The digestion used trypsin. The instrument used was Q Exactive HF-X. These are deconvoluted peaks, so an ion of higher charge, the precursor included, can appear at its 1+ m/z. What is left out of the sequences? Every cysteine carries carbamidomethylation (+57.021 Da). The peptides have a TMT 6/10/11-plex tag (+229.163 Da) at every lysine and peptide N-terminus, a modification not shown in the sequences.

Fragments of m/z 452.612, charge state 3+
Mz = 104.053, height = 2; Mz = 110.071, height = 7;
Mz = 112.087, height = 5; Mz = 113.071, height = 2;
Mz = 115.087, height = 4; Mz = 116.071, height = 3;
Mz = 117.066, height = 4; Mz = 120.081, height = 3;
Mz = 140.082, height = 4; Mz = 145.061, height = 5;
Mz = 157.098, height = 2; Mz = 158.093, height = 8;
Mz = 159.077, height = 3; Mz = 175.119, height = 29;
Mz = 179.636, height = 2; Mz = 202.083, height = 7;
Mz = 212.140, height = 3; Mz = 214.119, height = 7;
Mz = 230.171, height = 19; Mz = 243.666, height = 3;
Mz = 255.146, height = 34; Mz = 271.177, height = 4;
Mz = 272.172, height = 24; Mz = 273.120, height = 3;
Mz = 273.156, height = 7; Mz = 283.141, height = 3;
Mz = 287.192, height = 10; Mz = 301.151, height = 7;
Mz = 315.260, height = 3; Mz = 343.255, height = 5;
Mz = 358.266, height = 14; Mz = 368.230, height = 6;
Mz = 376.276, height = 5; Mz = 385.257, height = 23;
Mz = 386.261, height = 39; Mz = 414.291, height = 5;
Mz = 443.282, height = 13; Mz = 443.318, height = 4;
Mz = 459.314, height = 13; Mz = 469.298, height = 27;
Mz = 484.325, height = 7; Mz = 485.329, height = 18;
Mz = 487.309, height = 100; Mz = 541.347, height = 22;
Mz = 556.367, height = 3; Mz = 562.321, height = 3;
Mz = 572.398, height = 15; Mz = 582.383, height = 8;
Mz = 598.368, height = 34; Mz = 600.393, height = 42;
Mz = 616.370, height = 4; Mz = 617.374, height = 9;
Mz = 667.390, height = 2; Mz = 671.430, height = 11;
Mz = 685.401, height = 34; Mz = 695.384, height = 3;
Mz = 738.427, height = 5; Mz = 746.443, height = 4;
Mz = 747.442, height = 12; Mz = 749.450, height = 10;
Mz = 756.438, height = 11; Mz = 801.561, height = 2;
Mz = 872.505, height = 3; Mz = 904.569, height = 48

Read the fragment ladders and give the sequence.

The precursor ion at m/z 452.612 carries charge 3+, so its neutral mass is 1354.814 Da.

y series from the C-terminal end, starting value H2O + H+ (19.018):
y1 175.119: +156.101 = R
y2 272.172: +97.053 = P
y3 385.257: +113.085 = L/I
y4 484.325: +99.068 = V
y5 541.347: +57.022 = G
y6 598.368: +57.021 = G
y7 685.401: +87.033 = S
y8 756.438: +71.037 = A
From the end of the y ladder to the whole peptide (MH+): 599.38 = an unresolved gap

In the b series, reading runs from the N-terminus and begins at a proton (1.007):
b1 287.192: +286.185 = G with the terminal +229.16
b2 386.261: +99.069 = V
b3 487.309: +101.048 = T
b4 600.393: +113.084 = L/I
b5 671.430: +71.037 = A
b(n) 872.505: +201.075 = a gap that fits N + S (order open)

Matched to GVTIASGGVLPR, 1354.814 Da calc. The steps do not tell L from I, so the letters chosen there are not shown by the ladders.

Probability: 99%
Peak annotations: 112.087 [Imm-R-NH3], 117.066 [internal-SG-CO], 145.061 [internal-SG], 157.098 [internal-GV], 158.093 [y1-NH3], 159.077 [internal-AS], 175.119 [y1], 202.083 [internal-SGG], 214.119 [internal-GGV], 230.171 [intact tag], 255.146 [y2-NH3], 271.177 [y5(2+)], 272.172 [y2], 273.120 [internal-ASGG], 287.192 [b1], 301.151 [internal-SGGV], 358.266 [a2], 368.230 [y3-NH3], 385.257 [y3], 386.261 [b2], 459.314 [a3], 469.298 [b3-H2O], 484.325 [y4], 487.309 [b3], 541.347 [y5], 572.398 [a4], 582.383 [b4-H2O], 598.368 [y6], 600.393 [b4], 667.390 [y7-H2O], 671.430 [b5], 685.401 [y7], 738.427 [y8-H2O], 756.438 [y8], 872.505 [b8]